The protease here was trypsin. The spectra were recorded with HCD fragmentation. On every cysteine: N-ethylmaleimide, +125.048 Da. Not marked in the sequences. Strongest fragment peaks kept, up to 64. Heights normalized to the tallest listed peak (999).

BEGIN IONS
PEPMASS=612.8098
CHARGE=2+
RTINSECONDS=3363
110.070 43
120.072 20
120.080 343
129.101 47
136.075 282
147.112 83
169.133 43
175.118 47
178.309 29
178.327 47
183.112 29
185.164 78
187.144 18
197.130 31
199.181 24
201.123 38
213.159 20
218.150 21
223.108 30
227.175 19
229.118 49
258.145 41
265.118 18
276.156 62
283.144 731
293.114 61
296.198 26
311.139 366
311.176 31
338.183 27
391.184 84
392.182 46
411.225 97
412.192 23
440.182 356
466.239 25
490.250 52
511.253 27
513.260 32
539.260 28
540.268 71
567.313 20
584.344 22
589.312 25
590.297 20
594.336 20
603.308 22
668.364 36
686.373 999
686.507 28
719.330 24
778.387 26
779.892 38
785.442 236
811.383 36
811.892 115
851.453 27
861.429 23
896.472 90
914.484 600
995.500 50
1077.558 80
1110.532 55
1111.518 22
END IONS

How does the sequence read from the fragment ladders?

In neutral form, the 2+ precursor at m/z 612.8098 has a mass of 1223.605 Da.

From a start of water plus a proton (19.018), the y ions read from the C-terminal end:
y1 147.112: +128.094 = K
y2 276.156: +129.044 = E
y3 391.184: +115.028 = D
y4 490.250: +99.066 = V
y5 589.312: +99.062 = V
y6 686.373: +97.061 = P
y7 785.442: +99.069 = V
y8 914.484: +129.042 = E
y9 1077.558: +163.074 = Y
The gap from the last y ion to the whole peptide (MH+) is 147.05, which corresponds to F

Here is the b series, read from the N-terminus and starting from a proton (1.007):
b2 311.139: +310.132 = possibly F + Y (order not shown)
b3 440.182: +129.043 = E

It matches FYEVPVVDEK, which is 1223.607 Da by calculation.

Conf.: 99%
Peak labels: 147.112 is y1, 276.156 is y2, 391.184 is y3, 490.250 is y4, 589.312 is y5, 686.373 is y6, 785.442 is y7, 914.484 is y8, 1077.558 is y9, 311.139 is b2, 440.182 is b3, 129.101 is y1-H2O, 258.145 is y2-H2O, 668.364 is y6-H2O, 896.472 is y8-H2O, 283.144 is a2, 412.192 is a3, 169.133 is VP-CO internal, 197.130 is VP internal, 201.123 is EV-CO internal, 229.118 is EV internal, 265.118 is YE-CO internal, 293.114 is YE internal, 296.198 is VPV internal, 392.182 is YEV internal, 411.225 is PVVD internal, 540.268 is PVVDE internal, 120.080 is imm(F), 136.075 is imm(Y)